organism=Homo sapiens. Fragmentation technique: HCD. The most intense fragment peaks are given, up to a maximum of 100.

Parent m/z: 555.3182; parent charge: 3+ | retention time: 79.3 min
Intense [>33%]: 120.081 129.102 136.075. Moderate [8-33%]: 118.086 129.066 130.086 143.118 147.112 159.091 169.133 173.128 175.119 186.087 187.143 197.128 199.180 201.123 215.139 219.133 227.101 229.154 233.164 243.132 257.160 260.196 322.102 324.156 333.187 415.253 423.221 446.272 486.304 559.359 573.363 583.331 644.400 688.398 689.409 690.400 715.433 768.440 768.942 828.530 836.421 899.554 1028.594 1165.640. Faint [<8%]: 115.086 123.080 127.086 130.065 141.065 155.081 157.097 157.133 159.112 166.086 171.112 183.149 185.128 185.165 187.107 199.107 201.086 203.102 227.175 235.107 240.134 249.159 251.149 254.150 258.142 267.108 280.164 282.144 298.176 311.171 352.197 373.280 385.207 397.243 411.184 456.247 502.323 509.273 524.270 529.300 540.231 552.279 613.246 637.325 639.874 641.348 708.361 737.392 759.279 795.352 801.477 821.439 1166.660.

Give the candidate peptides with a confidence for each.
#1 GAGVTLHEALAAAELLK | firm

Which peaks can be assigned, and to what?
129.07 [b2] | 129.10 [y1-H2O] | 130.09 [y1-NH3] | 147.11 [y1] | 186.09 [b3] | 187.14 [y3++] | 240.13 [internal-GVT-H2O] | 258.14 [internal-GVT] | 260.20 [y2] | 352.20 [internal-TLH] | 373.28 [y3] | 385.21 [internal-EALA] | 502.32 [y4] | 573.36 [y5] | 583.33 [y11++] | 637.33 [b14-H2O++] | 639.87 [y12++] | 644.40 [y6] | 690.40 [y13++] | 715.43 [y7] | 768.44 [y15++] | 768.94 [y15++ isotope] | 836.42 [b9] | 899.55 [y9] | 1028.59 [y10]

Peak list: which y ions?
y1, y2, y3, y4, y5, y6, y7, y9, y10, y11, y12, y13 and y15.

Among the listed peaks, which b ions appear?
b2, b3 and b9.

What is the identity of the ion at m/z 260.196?
You are looking at y2 at m/z 260.196, which corresponds to the last 2 residues (LK), charge 1+.